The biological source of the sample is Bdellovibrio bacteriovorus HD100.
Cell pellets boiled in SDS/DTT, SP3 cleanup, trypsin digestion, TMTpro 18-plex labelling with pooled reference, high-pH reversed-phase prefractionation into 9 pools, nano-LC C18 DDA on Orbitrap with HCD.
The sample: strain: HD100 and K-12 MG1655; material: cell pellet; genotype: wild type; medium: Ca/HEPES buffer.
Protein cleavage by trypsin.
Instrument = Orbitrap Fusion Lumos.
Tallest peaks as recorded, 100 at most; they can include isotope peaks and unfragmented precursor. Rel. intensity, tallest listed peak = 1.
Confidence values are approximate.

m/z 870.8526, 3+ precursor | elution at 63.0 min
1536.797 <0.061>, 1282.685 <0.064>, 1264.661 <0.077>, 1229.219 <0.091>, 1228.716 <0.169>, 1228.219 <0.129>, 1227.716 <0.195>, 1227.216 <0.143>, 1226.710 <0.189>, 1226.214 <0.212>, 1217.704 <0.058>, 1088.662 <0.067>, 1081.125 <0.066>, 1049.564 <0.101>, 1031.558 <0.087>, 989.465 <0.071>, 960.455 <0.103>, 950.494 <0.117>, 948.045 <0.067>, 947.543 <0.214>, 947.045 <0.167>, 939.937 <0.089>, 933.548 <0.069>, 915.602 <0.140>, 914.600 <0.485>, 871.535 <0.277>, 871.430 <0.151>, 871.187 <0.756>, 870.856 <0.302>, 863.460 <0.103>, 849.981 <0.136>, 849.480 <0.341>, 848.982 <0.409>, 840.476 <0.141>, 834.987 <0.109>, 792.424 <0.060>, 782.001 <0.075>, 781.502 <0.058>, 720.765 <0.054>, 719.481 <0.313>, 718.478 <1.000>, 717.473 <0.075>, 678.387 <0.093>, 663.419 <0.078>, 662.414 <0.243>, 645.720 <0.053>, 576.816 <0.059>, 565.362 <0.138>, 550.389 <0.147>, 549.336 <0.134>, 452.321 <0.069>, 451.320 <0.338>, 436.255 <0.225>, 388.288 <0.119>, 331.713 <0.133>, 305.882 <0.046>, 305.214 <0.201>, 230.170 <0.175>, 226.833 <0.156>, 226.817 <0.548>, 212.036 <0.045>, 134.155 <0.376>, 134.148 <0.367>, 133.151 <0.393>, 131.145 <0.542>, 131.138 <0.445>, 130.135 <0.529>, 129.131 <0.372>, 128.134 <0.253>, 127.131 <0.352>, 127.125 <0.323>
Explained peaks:
  451.320 y1 +K(tmtpro)
  550.389 y2 +V
  718.478 y4 +PA
  914.600 y6 +PV
  717.473 y8++ +SK(tmtpro)
  781.502 y9++ +Q
  436.255 b1 +(tmtpro)-M
  549.336 b2 +I
  678.387 b3 +E
  792.424 b4 +N
  863.460 b5 +A
  950.494 b6 +S
  1049.564 b7 +V
  1264.661 b9 +QS
  848.982 b10++ +K(tmtpro)
  947.045 b12++ +PV
  1031.558 b7-H2O
  840.476 b10-NH3++
  870.856 prec+++
  305.214 cleaved tag
  127.125 reporter
  127.131 reporter
  128.134 reporter
  129.131 reporter
  130.135 reporter
  131.138 reporter
  131.145 reporter
  133.151 reporter
  134.148 reporter
  134.155 reporter
  452.321 y1 13C
  719.481 y4 13C
  782.001 y9++ 13C
  849.480 b10++ 13C
  849.981 b10++ 13C2
  871.187 prec+++ 13C
  915.602 y6 13C
  947.543 b12++ 13C
  948.045 b12++ 13C2
Leading candidate: (tmtpro)-MIENASVQSK(tmtpro)PVPAVK(tmtpro) - 99%
Modified residues: a TMTpro tag on the N-terminus, a TMTpro tag on K10 and a TMTpro tag on K16 | Precursor mass error: -1.4 ppm | Matched intensity: 71% | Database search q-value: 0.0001 | From protein: Protein-P-II uridylyltransferase (glnD, Q6MLQ2) | Protein positions: 676-691 | Species: Bdellovibrio bacteriovorus | Residues the ladder does not order: P11-V12, P13-A14